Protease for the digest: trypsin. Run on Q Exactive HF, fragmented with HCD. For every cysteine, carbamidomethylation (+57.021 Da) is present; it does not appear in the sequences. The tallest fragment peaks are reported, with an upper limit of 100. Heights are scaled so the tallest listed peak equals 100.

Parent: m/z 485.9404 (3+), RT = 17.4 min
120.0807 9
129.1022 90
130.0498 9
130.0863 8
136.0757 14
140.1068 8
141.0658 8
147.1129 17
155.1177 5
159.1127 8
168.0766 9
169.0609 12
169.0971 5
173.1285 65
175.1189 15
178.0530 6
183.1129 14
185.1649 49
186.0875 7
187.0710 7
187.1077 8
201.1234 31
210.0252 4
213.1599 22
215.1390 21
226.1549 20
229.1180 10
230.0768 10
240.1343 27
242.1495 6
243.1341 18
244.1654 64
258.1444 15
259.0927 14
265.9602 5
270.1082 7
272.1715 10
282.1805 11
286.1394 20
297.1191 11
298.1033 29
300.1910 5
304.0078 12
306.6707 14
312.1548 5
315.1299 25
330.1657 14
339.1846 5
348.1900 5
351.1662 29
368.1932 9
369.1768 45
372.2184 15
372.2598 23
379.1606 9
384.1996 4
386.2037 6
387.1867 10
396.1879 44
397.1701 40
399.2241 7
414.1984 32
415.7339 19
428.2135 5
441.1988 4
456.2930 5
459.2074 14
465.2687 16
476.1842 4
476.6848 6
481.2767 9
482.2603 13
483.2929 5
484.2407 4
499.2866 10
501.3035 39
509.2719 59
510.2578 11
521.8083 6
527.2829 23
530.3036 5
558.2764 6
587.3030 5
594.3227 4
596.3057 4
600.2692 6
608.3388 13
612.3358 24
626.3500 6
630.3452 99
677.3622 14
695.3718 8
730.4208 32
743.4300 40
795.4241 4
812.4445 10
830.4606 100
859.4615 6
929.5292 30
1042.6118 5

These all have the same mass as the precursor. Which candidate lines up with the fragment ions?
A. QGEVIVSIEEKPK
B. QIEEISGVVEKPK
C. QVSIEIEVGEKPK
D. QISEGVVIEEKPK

A = QGEVIVSIEEKPK. Matching b and y ions: 18 for A, 5 for B, 4 for C and 8 for D.

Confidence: secure, 99%
Annotated peaks: y7 830.4606, y5 630.3452, y1-H2O 129.1022, SI-CO internal 173.1285, y2 244.1654, b5-H2O 509.2719, VI-CO internal 185.1649, EEK-H2O internal 369.1768, b4-H2O 396.1879, b4-NH3 397.1701, y6 743.4300, y4 501.3035, b4 414.1984, SI internal 201.1234, y8 929.5292, b3-NH3 298.1033, EK-H2O internal 240.1343, b3 315.1299, y5-H2O 612.3358, b5 527.2829, y3 372.2598, VI internal 213.1599, IE-CO internal 215.1390, y2-H2O 226.1549, GEV internal 286.1394, y7^2 415.7339, IE internal 243.1341, y1 147.1129, y8^2 465.2687, EK internal 258.1444, y6^2 372.2184, SIE internal 330.1657, SI-H2O internal 183.1129, y5-H2O^2 306.6707, SIEE internal 459.2074, EE internal 259.0927, b6-H2O 608.3388, b2-NH3 169.0609, b3-H2O 297.1191, IVS-H2O internal 282.1805, b5-NH3 510.2578, y7-H2O 812.4445, EEK internal 387.1867, a5 499.2866, EV internal 229.1180, b2-H2O 168.0766, VS internal 187.1077, VS-CO internal 159.1127, y1-NH3 130.0863, b7-H2O 695.3718, GE internal 187.0710, GEVI internal 399.2241, b2 186.0875, y4-H2O^2 242.1495, b6 626.3500, a4 386.2037, y9^2 521.8083, VS-H2O internal 169.0971, IVS internal 300.1910, y4-H2O 483.2929, SIE-H2O internal 312.1548, y9 1042.6118, EEKP internal 484.2407